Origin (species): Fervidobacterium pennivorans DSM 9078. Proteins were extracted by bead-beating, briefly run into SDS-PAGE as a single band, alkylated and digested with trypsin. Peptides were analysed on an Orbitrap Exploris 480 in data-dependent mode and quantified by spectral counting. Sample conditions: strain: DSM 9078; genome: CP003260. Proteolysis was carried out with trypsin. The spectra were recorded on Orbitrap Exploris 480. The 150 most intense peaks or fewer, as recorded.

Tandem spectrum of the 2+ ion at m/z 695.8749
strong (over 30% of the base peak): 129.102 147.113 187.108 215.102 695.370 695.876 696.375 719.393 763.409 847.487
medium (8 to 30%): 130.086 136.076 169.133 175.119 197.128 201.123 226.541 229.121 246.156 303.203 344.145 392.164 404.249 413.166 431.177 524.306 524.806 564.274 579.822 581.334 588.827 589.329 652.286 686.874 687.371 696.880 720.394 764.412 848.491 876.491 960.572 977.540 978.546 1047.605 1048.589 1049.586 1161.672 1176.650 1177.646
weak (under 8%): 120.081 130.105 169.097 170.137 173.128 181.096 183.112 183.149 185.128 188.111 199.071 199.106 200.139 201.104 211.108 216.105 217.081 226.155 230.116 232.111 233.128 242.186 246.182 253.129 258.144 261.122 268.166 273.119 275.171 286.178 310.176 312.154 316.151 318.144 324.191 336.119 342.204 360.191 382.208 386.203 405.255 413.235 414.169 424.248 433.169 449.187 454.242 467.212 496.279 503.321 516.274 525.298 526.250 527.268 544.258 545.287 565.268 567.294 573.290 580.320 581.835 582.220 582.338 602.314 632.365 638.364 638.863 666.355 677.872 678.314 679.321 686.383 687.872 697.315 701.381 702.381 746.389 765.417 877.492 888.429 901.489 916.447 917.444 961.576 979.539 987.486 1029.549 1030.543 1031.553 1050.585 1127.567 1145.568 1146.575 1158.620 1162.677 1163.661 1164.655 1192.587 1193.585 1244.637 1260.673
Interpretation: DVESLKSEVTGVK [secure]
Modified residues: none | Formula: C59H103N15O23 | Explained intensity: 61% | From protein: S-layer protein (Ferpe_1133, H9UCJ1) | Protein's organism: Fervidobacterium pennivorans | Observed mass: 1389.735 Da | Cleavage: one end was not made by the enzyme | Residues the ladder does not order: none
Peaks accounted for:
  147.113 y(1)
  246.182 y(2)
  303.203 y(3)
  404.249 y(4)
  503.321 y(5)
  632.365 y(6)
  719.393 y(7)
  847.487 y(8)
  424.248 y(8)^2
  960.572 y(9)
  1047.605 y(10)
  524.306 y(10)^2
  1176.650 y(11)
  588.827 y(11)^2
  638.364 y(12)^2
  215.102 b(2)
  344.145 b(3)
  431.177 b(4)
  544.258 b(5)
  888.429 b(8)
  1145.568 b(11)
  573.290 b(11)^2
  1244.637 b(12)
  129.102 y(1)-H2O
  130.086 y(1)-NH3
  286.178 y(3)-NH3
  701.381 y(7)-H2O
  579.822 y(11)-H2O^2
  413.166 b(4)-H2O
  526.250 b(5)-H2O
  1127.567 b(11)-H2O
  187.108 a(2)
  316.151 a(3)
  686.874 prec-H2O^2
  695.876 prec^2
  173.128 internal SL-CO
  183.112 internal SL-H2O
  199.071 internal ES-H2O
  201.123 internal SL
  211.108 internal VE-H2O
  217.081 internal ES
  229.121 internal VE
  242.186 internal LK
  258.144 internal VTG
  130.105 y(1)-H2O+i
  188.111 a(2)+i
  216.105 b(2)+i
  405.255 y(4)+i
  414.169 b(4)-H2O+i
  524.806 y(10)^2+i
  580.320 y(11)-H2O^2+i
  589.329 y(11)^2+i
  638.863 y(12)^2+i
  687.371 prec-H2O^2+i
  687.872 prec-H2O^2+2i
  696.375 prec^2+i
  696.880 prec^2+2i
  702.381 y(7)-H2O+i
  720.394 y(7)+i
  848.491 y(8)+i
  961.576 y(9)+i
  1146.575 b(11)+i
  1177.646 y(11)+i